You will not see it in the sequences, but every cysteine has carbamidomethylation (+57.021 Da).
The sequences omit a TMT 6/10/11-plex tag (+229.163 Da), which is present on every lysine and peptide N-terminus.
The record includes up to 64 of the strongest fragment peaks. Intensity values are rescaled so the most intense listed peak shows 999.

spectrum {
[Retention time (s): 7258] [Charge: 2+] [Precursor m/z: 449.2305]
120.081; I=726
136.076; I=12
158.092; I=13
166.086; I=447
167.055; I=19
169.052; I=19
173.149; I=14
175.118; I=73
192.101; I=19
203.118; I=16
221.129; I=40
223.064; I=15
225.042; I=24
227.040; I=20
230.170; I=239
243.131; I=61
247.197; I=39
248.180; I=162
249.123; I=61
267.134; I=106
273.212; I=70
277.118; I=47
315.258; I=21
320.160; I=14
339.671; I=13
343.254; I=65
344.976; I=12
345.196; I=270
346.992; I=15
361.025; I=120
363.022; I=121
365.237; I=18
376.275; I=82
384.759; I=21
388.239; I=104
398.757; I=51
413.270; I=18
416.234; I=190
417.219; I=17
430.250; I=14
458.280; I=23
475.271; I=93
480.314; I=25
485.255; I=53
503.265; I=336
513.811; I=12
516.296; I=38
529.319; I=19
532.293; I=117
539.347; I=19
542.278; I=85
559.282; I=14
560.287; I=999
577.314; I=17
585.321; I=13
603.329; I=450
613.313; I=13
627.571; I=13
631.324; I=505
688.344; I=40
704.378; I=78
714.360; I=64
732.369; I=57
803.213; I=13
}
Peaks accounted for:
166.09,y1
267.13,y2
345.20,b1
416.23,b2
503.27,b3
560.29,b4
631.32,b5
732.37,b6
249.12,y2-H2O
320.16,y3-H2O
485.26,b3-H2O
542.28,b4-H2O
613.31,b5-H2O
714.36,b6-H2O
388.24,a2
475.27,a3
532.29,a4
603.33,a5
704.38,a6
120.08,imm. F
230.17,whole tag
Leading candidate: DASGATF (confident, 99%)
Modifications: only the fixed ones
Precursor error: +2.4 ppm
Matched intensity: 77%
Bond coverage: 6 of 6
Specificity: one end was not made by the enzyme

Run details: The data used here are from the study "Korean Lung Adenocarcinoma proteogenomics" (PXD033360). Sample source (organism): Homo sapiens. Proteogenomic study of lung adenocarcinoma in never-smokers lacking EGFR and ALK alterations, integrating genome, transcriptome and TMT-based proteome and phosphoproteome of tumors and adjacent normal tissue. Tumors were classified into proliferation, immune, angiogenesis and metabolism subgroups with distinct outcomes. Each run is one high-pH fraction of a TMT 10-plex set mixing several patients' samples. Sample details: material: lung tissue; clinical group: never-smoker lung adenocarcinoma without EGFR or ALK alteration; extract: tryptic peptides, high-pH reversed-phase fraction, global proteome; fraction: 16. Digestion enzyme: trypsin. Measured on Q Exactive (HCD).